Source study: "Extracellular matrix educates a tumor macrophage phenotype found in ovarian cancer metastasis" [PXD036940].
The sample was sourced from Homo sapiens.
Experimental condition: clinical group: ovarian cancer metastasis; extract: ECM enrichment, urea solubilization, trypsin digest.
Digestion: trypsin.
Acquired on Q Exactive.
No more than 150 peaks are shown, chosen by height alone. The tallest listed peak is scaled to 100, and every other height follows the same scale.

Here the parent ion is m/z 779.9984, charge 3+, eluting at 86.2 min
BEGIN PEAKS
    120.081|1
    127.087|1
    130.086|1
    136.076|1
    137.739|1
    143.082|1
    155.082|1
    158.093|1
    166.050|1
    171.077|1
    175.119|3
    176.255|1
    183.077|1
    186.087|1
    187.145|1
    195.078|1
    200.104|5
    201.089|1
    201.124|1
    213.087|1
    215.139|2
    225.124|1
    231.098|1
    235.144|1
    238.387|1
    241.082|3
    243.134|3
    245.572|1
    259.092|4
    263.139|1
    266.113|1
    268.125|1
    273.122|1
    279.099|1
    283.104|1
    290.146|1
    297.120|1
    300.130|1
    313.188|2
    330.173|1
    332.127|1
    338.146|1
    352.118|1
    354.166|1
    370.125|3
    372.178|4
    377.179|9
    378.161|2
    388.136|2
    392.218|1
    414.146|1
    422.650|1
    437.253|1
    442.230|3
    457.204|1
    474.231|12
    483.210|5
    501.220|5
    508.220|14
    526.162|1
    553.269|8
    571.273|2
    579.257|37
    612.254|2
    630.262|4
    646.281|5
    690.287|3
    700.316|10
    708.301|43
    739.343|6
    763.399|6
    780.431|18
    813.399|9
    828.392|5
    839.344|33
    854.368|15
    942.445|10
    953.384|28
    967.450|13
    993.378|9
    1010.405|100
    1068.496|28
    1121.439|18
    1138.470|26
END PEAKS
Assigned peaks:
- 175.119: y1 +R
- 290.146: y2 +D
- 377.179: y3 +S
- 508.220: y4 +M
- 579.257: y5 +A
- 708.301: y6 +E
- 839.344: y7 +M
- 953.384: y8 +N
- 1010.405: y9 +G
- 1138.470: y10 +Q
- 200.104: b2 +AQ
- 313.188: b3 +L
- 442.230: b4 +E
- 571.273: b5 +E
- 700.316: b6 +E
- 813.399: b7 +L
- 942.445: b8 +E
- 158.093: y1-NH3
- 273.122: y2-NH3
- 690.287: y6-H2O
- 993.378: y9-NH3
- 1121.439: y10-NH3
- 183.077: b2-NH3
- 553.269: b5-H2O
- 186.087: int QG
- 201.089: int EA
- 215.139: int LE-CO
- 225.124: int LE-H2O
- 231.098: int EE-CO
- 241.082: int EE-H2O
- 243.134: int LE
- 259.092: int EE
- 300.130: int QGN
- 332.127: int MEA
- 354.166: int LEE-H2O
- 370.125: int EEE-H2O
- 372.178: int LEE
- 388.136: int EEE
- 501.220: int LEEE
Sequence: AQLEEELEEEQGNMEAMSDR
Confidence: 0.99
Molecular formula: C92H148N26O41S2; Intensity explained: 75%; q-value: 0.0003; Source protein: Myosin-11 (MYH11, P35749); Species: Homo sapiens; Termini: one end was not made by the enzyme; Residues whose order the peaks leave open: A1-Q2